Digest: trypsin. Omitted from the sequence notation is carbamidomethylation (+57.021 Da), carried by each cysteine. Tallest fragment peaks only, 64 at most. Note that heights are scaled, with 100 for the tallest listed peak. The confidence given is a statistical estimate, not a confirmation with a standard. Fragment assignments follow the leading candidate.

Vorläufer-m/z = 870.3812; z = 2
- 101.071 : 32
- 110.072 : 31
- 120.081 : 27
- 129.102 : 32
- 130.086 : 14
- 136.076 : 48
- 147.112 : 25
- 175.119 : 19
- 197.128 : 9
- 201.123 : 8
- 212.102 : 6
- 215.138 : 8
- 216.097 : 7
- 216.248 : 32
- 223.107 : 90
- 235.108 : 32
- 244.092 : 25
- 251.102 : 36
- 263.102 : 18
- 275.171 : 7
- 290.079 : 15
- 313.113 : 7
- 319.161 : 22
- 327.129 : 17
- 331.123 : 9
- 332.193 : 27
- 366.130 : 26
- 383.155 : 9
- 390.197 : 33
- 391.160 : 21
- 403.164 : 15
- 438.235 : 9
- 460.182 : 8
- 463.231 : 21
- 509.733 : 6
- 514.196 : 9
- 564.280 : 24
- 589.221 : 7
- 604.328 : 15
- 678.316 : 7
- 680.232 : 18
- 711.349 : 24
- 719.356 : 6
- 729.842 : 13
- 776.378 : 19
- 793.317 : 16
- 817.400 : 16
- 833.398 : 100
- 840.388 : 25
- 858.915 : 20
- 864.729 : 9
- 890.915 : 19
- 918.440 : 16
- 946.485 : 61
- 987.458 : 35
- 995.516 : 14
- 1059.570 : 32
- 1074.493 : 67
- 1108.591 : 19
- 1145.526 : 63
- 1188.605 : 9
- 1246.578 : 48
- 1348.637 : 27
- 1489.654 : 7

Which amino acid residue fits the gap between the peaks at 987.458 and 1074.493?
A residue mass of 87.032, that of serine (S), matches the observed gap of 87.035.

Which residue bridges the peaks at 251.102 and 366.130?
The residue mass of aspartate (D) is 115.027, which matches the gap of 115.028.

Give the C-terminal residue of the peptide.
That is lysine (K).

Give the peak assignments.
imm. Q (101.071), imm. F (120.081), y1-H2O (129.102), y1-NH3 (130.086), imm. Y (136.076), y1 (147.112), int(DQ-CO) (216.097), a2 (223.107), int(SF) (235.108), int(DQ) (244.092), b2 (251.102), y2 (275.171), y3 (332.193), b3 (366.130), y4 (463.231), y5 (564.280), y6 (711.349), y7 (840.388), y8 (987.458), y9 (1074.493), y10 (1145.526), y11 (1246.578), y13 (1489.654)

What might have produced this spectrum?
SYDQTASFEFTMGQK (confidence 99%)

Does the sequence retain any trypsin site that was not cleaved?
The peptide contains none.

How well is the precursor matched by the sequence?
Theoretical m/z = 870.3827, thus error = -1.7 ppm.

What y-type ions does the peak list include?
y1, y2, y3, y4, y5, y6, y7, y8, y9, y10, y11 and y13.